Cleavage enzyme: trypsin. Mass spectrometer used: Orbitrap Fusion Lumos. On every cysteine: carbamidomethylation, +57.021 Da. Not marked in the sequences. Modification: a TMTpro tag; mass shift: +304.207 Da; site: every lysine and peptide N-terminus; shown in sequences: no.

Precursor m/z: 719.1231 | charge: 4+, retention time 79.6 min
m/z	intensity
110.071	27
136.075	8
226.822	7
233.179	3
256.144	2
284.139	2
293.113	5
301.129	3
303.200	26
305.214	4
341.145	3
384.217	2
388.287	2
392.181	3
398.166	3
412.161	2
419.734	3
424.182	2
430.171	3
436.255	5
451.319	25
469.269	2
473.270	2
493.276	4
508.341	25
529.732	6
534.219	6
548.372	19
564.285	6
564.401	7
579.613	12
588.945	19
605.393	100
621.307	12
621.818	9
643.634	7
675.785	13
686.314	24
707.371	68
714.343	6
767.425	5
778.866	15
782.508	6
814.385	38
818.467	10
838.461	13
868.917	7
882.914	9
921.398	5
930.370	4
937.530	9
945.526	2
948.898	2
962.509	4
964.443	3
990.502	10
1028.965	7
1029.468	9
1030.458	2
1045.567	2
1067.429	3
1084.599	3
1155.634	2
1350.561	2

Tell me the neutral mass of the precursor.
2872.463 Da, i.e. (m/z − 1.00728) × 4.

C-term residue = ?
Residue: lysine (K).

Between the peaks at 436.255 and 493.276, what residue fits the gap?
The spacing of 57.021 matches glycine (G), whose residue mass is 57.021.

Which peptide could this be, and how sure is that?
MGVDPWHNWEAHYEVLPGK
Certainty: firm, 99%
Also possible: nothing close

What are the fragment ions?
imm H	110.071
imm Y	136.075
internal PW-CO	256.144
internal PW	284.139
internal YE	293.113
internal NW	301.129
y3²⁺	303.200
cleaved tag	305.214
internal YEV	392.181
internal NWE-H2O	412.161
internal NWE	430.171
b1	436.255
y1	451.319
b2	493.276
y2	508.341
b7²⁺	564.285
b12³⁺	588.945
y3	605.393
b8²⁺	621.307
b14³⁺	686.314
b4	707.371
b9²⁺	714.343
b10²⁺	778.866
b11²⁺	814.385
b12²⁺	882.914
a6	962.509
b13²⁺	964.443
b6	990.502
b14²⁺	1028.965
b14²⁺+i	1029.468

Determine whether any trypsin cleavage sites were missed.
No.